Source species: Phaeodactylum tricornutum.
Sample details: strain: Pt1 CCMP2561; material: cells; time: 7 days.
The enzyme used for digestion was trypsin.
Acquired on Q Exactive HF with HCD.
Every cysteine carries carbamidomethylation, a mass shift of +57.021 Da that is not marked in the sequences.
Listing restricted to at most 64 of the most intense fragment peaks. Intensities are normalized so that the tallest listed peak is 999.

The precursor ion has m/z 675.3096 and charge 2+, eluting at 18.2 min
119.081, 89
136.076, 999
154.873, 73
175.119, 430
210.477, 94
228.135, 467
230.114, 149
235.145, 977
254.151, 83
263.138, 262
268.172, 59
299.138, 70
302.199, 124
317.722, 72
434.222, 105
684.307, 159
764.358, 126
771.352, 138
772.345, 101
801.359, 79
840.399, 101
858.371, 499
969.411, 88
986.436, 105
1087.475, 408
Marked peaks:
Imm-Y	136.08
y1	175.12
int. TQ	230.11
a2	235.15
b2	263.14
y3	434.22
y5	684.31
y6	771.35
y7	858.37
y8-NH3	969.41
y8	986.44
y9	1087.48
Peptide matches:
* YVTQSSSYVCR, secure, 99%
Mods: only the fixed ones
Calculated mass: 1348.6082 Da
Error: -2.6 ppm
Explained intensity: 74%
Protein: MHD domain-containing protein (PTTT1_LOCUS54136, A0A8J9X9E1)
Position in protein: 351-361
Organism: Phaeodactylum tricornutum